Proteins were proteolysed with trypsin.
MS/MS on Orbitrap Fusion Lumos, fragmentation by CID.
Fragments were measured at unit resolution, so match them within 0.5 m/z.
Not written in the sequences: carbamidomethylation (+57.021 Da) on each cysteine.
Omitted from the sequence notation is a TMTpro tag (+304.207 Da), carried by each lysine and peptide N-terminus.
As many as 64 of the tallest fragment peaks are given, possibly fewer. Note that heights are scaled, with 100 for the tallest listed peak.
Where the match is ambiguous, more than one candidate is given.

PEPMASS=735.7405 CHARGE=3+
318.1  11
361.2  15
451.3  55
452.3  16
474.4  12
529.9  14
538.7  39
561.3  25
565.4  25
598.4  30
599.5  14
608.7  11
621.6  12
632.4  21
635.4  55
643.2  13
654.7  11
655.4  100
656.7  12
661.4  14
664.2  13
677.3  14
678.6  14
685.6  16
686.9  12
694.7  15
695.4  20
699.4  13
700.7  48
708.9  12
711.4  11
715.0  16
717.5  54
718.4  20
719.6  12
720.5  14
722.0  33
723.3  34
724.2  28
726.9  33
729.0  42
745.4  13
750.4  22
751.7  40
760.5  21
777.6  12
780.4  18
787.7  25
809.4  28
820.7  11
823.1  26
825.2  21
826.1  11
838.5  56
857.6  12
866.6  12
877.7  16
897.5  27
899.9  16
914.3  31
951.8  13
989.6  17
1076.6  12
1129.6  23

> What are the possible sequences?
DIQVTQSPSSLLASLGER (0.99)

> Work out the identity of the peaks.
y3 +GER	361.2
y4 +L	474.4
y5 +S	561.3
y6 +A	632.4
y7 +L	745.4
y11	1129.6
y11^2+	565.4
y14^2+ +TQS	723.3
b3 +DIQ	661.4
b4 +V	760.5
b6 +TQ	989.6
b7 +S	1076.6
b12^2+	787.7
b13^2+ +A	823.1
b14^2+ +S	866.6
b16^2+ +LG	951.8
b11-18^2+	722.0
b14-18^2+	857.6
b15-18^2+	914.3

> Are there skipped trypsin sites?
Zero missed sites.

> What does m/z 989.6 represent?
Ion b6 is the peak at m/z 989.6: the first 6 residues (DIQVTQ), charge 1+.